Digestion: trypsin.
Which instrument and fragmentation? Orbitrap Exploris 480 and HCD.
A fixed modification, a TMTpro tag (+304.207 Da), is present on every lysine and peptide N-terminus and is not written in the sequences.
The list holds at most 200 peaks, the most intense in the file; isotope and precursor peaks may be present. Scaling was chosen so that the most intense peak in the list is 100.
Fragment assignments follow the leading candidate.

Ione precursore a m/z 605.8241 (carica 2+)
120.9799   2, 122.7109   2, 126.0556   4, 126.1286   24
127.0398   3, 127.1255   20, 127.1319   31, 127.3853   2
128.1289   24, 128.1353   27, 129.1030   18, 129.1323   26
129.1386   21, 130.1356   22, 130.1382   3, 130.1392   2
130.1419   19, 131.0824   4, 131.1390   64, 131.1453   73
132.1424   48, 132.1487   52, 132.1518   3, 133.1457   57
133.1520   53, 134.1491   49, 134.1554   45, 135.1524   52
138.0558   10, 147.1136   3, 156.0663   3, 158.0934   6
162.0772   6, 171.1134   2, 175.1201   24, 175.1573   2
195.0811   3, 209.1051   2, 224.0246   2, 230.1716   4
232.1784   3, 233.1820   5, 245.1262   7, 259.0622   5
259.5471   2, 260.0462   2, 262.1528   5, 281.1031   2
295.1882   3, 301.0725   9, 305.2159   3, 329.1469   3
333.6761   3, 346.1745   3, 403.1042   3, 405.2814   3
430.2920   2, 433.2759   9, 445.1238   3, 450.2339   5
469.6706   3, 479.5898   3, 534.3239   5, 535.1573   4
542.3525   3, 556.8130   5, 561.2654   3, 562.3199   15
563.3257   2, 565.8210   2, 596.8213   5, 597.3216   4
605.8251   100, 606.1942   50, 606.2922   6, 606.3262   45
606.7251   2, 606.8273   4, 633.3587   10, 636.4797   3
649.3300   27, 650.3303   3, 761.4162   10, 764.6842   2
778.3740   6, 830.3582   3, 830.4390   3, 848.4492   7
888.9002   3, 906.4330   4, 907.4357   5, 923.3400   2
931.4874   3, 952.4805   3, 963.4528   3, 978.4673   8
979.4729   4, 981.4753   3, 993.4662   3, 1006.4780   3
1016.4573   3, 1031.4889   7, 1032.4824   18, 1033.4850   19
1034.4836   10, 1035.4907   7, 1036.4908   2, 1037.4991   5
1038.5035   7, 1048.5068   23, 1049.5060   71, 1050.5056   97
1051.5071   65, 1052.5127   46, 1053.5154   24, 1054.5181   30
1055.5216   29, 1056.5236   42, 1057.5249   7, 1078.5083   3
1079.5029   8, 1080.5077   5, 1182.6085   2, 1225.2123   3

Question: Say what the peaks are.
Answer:
m/z 175.1201: y1 +R
m/z 262.1528: y2 +S
m/z 450.2339: y4 +ST
m/z 649.3300: y6 +AQ
m/z 778.3740: y7 +E
m/z 433.2759: b1 +Q
m/z 562.3199: b2 +E
m/z 633.3587: b3 +A
m/z 761.4162: b4 +Q
m/z 848.4492: b5 +S
m/z 158.0934: y1-NH3
m/z 245.1262: y2-NH3
m/z 346.1745: y3-NH3
m/z 561.2654: y5-NH3
m/z 830.4390: b5-H2O
m/z 931.4874: b6-H2O
m/z 405.2814: a1
m/z 534.3239: a2
m/z 596.8213: precursor-H2O++
m/z 605.8251: precursor++
m/z 329.1469: EAQ internal
m/z 305.2159: cleaved tag
m/z 126.1286: reporter ion
m/z 127.1255: reporter ion
m/z 127.1319: reporter ion
m/z 128.1289: reporter ion
m/z 128.1353: reporter ion
m/z 129.1323: reporter ion
m/z 129.1386: reporter ion
m/z 130.1356: reporter ion
m/z 130.1382: reporter ion
m/z 130.1392: reporter ion
m/z 130.1419: reporter ion
m/z 131.1390: reporter ion
m/z 131.1453: reporter ion
m/z 132.1424: reporter ion
m/z 132.1487: reporter ion
m/z 132.1518: reporter ion
m/z 133.1457: reporter ion
m/z 133.1520: reporter ion
m/z 134.1491: reporter ion
m/z 134.1554: reporter ion
m/z 135.1524: reporter ion
m/z 563.3257: b2 13C
m/z 597.3216: precursor-H2O++ 13C
m/z 606.3262: precursor++ 13C
m/z 606.8273: precursor++ 13C2
m/z 650.3303: y6 13C

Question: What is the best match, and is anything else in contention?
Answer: QEAQSTSR
Posterior probability: 0.99

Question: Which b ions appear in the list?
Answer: b1, b2, b3, b4 and b5.

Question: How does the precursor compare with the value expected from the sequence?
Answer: The calculated m/z is 605.8210, so the error is +5.1 ppm.

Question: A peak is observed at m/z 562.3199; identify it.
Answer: m/z 562.3199 is identified as b2, representing the first 2 residues (QE), charge 1+.

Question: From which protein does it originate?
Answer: Nuclear mitotic apparatus protein 1 (Numa1, E9Q7G0), residues 1492 to 1499.